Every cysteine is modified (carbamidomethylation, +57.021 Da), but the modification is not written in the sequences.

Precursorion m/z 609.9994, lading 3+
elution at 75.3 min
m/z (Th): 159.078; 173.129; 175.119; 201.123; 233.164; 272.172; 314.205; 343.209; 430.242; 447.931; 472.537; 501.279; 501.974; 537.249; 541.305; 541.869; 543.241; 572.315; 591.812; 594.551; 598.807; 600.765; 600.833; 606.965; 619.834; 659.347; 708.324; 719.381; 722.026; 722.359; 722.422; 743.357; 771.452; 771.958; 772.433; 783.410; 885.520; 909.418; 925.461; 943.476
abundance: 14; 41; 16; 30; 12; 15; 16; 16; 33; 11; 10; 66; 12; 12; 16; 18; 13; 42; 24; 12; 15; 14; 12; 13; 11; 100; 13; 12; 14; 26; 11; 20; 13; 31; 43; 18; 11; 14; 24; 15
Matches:
#1 SLLNEADISILSAASAPR, probability 99%
Modified residues: none; Mass error: +1.4 ppm; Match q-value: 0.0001; Organism: Toxoplasma gondii; Precursor neutral mass: 1826.976 Da; Order not shown by the fragments: S1-L2, N4-A6, I8-S9
Ions assigned: {"659.347": "y7", "501.279": "y5", "772.433": "y8", "572.315": "y6", "173.129": "a2", "430.242": "y4", "201.123": "b2", "925.461": "b9-18", "743.357": "b7", "343.209": "y3", "175.119": "y1", "314.205": "b3", "272.172": "y2", "943.476": "b9", "159.078": "int SA", "600.833": "y12^2", "885.520": "y9"}

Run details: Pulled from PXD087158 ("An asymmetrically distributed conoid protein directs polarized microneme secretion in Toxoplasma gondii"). The sample under study is from Toxoplasma gondii ME49. The enzyme used for digestion was trypsin.